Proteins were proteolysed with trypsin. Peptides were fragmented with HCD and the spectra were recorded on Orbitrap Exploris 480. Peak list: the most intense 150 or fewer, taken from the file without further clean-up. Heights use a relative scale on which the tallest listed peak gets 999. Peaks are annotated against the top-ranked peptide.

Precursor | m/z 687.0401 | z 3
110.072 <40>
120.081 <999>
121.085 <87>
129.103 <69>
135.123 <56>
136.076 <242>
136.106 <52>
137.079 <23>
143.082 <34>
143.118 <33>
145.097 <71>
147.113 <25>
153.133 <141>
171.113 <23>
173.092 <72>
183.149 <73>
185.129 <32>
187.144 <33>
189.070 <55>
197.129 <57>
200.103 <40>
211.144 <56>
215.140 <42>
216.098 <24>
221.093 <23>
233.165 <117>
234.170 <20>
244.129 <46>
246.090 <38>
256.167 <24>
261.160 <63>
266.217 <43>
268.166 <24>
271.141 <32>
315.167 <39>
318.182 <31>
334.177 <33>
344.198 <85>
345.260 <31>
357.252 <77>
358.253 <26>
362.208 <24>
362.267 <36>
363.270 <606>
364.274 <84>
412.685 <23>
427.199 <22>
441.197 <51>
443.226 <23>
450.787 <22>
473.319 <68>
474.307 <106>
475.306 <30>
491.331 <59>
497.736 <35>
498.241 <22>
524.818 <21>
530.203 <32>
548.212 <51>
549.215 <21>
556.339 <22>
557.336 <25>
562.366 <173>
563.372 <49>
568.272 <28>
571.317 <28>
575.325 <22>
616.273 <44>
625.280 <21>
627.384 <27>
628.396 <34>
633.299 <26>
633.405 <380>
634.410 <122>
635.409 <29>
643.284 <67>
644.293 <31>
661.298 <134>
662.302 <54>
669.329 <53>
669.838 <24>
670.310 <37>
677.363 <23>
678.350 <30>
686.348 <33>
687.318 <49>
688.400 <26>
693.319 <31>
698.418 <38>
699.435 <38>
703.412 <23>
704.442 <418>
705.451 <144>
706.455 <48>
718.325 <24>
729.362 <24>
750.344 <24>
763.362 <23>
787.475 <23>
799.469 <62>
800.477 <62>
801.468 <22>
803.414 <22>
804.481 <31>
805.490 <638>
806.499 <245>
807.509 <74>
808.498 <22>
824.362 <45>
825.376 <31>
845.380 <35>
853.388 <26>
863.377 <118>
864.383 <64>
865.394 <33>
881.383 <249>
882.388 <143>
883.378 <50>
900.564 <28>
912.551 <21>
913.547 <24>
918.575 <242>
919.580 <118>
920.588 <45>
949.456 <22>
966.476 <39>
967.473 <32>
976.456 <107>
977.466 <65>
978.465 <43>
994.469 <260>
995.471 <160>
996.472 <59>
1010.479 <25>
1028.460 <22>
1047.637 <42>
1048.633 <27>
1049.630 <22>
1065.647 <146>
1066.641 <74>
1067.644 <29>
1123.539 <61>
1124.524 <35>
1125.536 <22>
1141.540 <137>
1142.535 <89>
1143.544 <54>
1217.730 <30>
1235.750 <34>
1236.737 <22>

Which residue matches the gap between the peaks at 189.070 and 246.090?
Here the gap is 57.020, a match for glycine (G) with its residue mass of 57.021.

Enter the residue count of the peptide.
The peptide has 21 residues.

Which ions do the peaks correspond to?
153.13,y1
266.22,y2
363.27,y3
491.33,y4
562.37,y5
633.41,y6
704.44,y7
805.49,y8
918.58,y9
1065.65,y10
1235.75,y12
189.07,b2
246.09,b3
548.21,b7
661.30,b8
824.36,b9
881.38,b10
994.47,b11
1141.54,b12
135.12,y1-H2O
136.11,y1-NH3
345.26,y3-H2O
473.32,y4-H2O
474.31,y4-NH3
787.48,y8-H2O
900.56,y9-H2O
450.79,y9-H2O(2+)
1047.64,y10-H2O
1217.73,y12-H2O
530.20,b7-H2O
643.28,b8-H2O
863.38,b10-H2O
976.46,b11-H2O
633.30,a8
853.39,a10
966.48,a11
143.08,int AA
143.12,int GL-CO
145.10,int TA-CO
171.11,int GL
173.09,int TA
183.15,int PL-CO
185.13,int AL
187.14,int LT-CO
197.13,int LT-H2O
200.10,int AQ
211.14,int PL
215.14,int LT
216.10,int SGA
221.09,int YG
233.17,int LF-CO
244.13,int TAA
261.16,int LF
271.14,int AAQ
315.17,int TAAA
318.18,int GLF
334.18,int LYG
344.20,int FLT-H2O
362.21,int FLT
120.08,immonium F
136.08,immonium Y
121.09,immonium F iso1
137.08,immonium Y iso1
234.17,int LF-CO iso1
364.27,y3 iso1
475.31,y4-NH3 iso1
549.22,b7 iso1
563.37,y5 iso1
634.41,y6 iso1
635.41,y6 iso2
644.29,b8-H2O iso1
662.30,b8 iso1
705.45,y7 iso1
706.46,y7 iso2
806.50,y8 iso1
807.51,y8 iso2
864.38,b10-H2O iso1
865.39,b10-H2O iso2
882.39,b10 iso1
919.58,y9 iso1
920.59,y9 iso2
967.47,a11 iso1
977.47,b11-H2O iso1
978.47,b11-H2O iso2
995.47,b11 iso1
996.47,b11 iso2
1048.63,y10-H2O iso1
1049.63,y10-H2O iso2
1142.54,b12 iso1
1143.54,b12 iso2

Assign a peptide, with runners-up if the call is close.
MGGSSGALYGLFLTAAAQPLK(+6)
Estimated confidence: almost certain

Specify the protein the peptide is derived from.
Triokinase/FMN cyclase (Tkfc, Q8VC30), residues 443 to 463.

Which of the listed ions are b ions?
b2, b3, b7, b8, b9, b10, b11 and b12.